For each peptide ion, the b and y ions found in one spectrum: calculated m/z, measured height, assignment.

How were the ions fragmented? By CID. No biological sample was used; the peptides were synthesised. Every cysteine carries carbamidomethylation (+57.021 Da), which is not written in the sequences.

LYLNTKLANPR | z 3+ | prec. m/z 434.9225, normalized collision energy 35
  175.12 ... 1 y1
  193.61 ... 1 y3++
  229.13 ... 1 y4++
  272.17 ... 1 y2
  277.15 ... 10 b2
  285.67 ... 1 y5++
  349.72 ... 1 y6++
  367.22 ... 1 b6++
  386.21 ... 1 y3
  390.24 ... 1 b3
  400.24 ... 2 y7++
  423.76 ... 1 b7++
  457.25 ... 7 y4
  457.26 ... 7 y8++
  459.28 ... 1 b8++
  504.28 ... 1 b4
  513.81 ... 100 y9++
  516.30 ... 1 b9++
  564.82 ... 1 b10++
  570.34 ... 2 y5
  595.34 ... 22 y10++
  605.33 ... 1 b5
  698.43 ... 1 y6
  733.42 ... 1 b6
  799.48 ... 1 y7
  846.51 ... 1 b7

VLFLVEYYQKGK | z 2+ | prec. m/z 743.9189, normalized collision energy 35
  213.16 ... 4 b2
  332.23 ... 7 y3
  360.23 ... 43 b3
  393.71 ... 1 y6++
  458.23 ... 1 y7++
  460.29 ... 11 y4
  473.31 ... 22 b4
  507.77 ... 7 y8++
  564.31 ... 13 y9++
  572.38 ... 12 b5
  623.35 ... 28 y5
  637.84 ... 100 y10++
  642.36 ... 1 b10++
  670.87 ... 1 b11++
  694.38 ... 11 y11++
  701.42 ... 13 b6
  786.41 ... 51 y6
  864.49 ... 7 b7
  915.46 ... 100 y7
  1014.53 ... 80 y8
  1027.55 ... 7 b8
  1127.61 ... 32 y9
  1155.61 ... 5 b9
  1274.68 ... 23 y10
  1283.70 ... 2 b10
  1340.72 ... 6 b11
  1387.76 ... 1 y11

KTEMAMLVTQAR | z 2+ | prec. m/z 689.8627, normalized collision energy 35
  230.15 ... 10 b2
  246.16 ... 13 y2
  344.21 ... 5 y6++
  346.66 ... 1 b6++
  359.19 ... 19 b3
  374.21 ... 14 y3
  403.20 ... 7 b7++
  409.73 ... 1 y7++
  445.25 ... 7 y8++
  475.26 ... 75 y4
  490.23 ... 11 b4
  503.26 ... 5 b9++
  561.27 ... 42 b5
  567.29 ... 5 b10++
  574.33 ... 83 y5
  575.29 ... 29 y10++
  687.41 ... 1 y6
  692.31 ... 1 b6
  805.39 ... 39 b7
  818.46 ... 97 y7
  889.49 ... 85 y8
  904.46 ... 42 b8
  1005.51 ... 9 b9
  1020.53 ... 63 y9
  1133.57 ... 11 b10
  1149.58 ... 58 y10
  1204.61 ... 18 b11
  1250.62 ... 100 y11

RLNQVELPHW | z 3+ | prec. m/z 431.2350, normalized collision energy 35
  205.10 ... 6 y1
  220.11 ... 2 y3++
  256.65 ... 16 b4++
  270.19 ... 2 b2
  276.65 ... 5 y4++
  306.18 ... 52 b5++
  341.17 ... 6 y5++
  342.16 ... 4 y2
  370.71 ... 33 b6++
  384.24 ... 4 b3
  390.71 ... 4 y6++
  439.21 ... 21 y3
  454.73 ... 1 y7++
  475.77 ... 1 b8++
  511.76 ... 1 y8++
  512.29 ... 72 b4
  544.30 ... 7 b9++
  552.29 ... 29 y4
  568.30 ... 1 y9++
  611.36 ... 12 b5
  681.34 ... 100 y5
  740.40 ... 7 b6
  780.40 ... 4 y6
  853.49 ... 1 b7

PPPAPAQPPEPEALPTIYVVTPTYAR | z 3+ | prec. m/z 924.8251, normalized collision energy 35
  292.17 ... 1 b3
  304.16 ... 3 y5++
  363.20 ... 4 b4
  404.22 ... 3 y7++
  409.22 ... 3 y3
  460.26 ... 5 b5
  510.27 ... 5 y4
  531.29 ... 4 b6
  535.29 ... 3 y9++
  607.32 ... 82 y5
  642.35 ... 6 y11++
  659.35 ... 29 b7
  690.88 ... 28 y12++
  708.37 ... 77 y6
  747.42 ... 6 y13++
  756.40 ... 8 b8
  782.94 ... 8 y14++
  807.44 ... 45 y7
  847.46 ... 14 y15++
  853.46 ... 11 b9
  906.50 ... 100 y8
  960.51 ... 4 y17++
  982.50 ... 13 b10
  1057.56 ... 6 y19++
  1069.57 ... 48 y9
  1079.55 ... 4 b11
  1121.59 ... 7 y20++
  1157.11 ... 8 y21++
  1205.64 ... 6 y22++
  1208.59 ... 8 b12
  1241.15 ... 5 y23++
  1279.63 ... 17 b13
  1283.70 ... 3 y11
  1289.68 ... 5 y24++
  1380.75 ... 27 y12
  1392.72 ... 59 b14
  1489.77 ... 5 b15
  1564.87 ... 1 y14
  1590.82 ... 2 b16
  1703.90 ... 5 b17

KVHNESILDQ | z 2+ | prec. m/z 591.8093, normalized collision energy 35
  228.17 ... 3 b2
  262.10 ... 44 y2
  348.18 ... 3 b6++
  365.23 ... 18 b3
  375.19 ... 21 y3
  404.72 ... 8 b7++
  461.26 ... 18 b8++
  478.23 ... 1 y8++
  479.27 ... 5 b4
  488.27 ... 6 y4
  518.77 ... 100 b9++
  527.76 ... 10 y9++
  575.30 ... 14 y5
  608.32 ... 12 b5
  695.35 ... 8 b6
  704.35 ... 3 y6
  808.43 ... 52 b7
  818.39 ... 13 y7
  921.52 ... 83 b8
  955.45 ... 9 y8
  1036.54 ... 69 b9
  1054.52 ... 2 y9

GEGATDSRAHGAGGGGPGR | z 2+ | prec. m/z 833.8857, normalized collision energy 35
  315.13 ... 1 b4
  329.19 ... 1 y3
  386.21 ... 1 y4
  411.70 ... 1 y10++
  416.18 ... 1 b5
  443.24 ... 1 y5
  500.26 ... 1 y6
  520.23 ... 1 b11++
  525.27 ... 1 y12++
  531.20 ... 1 b6
  557.28 ... 2 y7
  568.79 ... 100 y13++
  626.30 ... 5 y14++
  628.32 ... 4 y8
  676.82 ... 1 y15++
  685.34 ... 5 y9
  712.34 ... 1 y16++
  740.85 ... 34 y17++
  746.83 ... 3 b18++
  774.34 ... 4 b8
  805.37 ... 5 y18++
  822.40 ... 4 y10
  845.37 ... 1 b9
  893.43 ... 10 y11
  982.43 ... 5 b10
  1039.46 ... 1 b11
  1110.49 ... 3 b12
  1136.57 ... 1 y13
  1167.51 ... 1 b13
  1224.54 ... 1 b14
  1281.56 ... 1 b15
  1338.58 ... 2 b16
  1492.65 ... 1 b18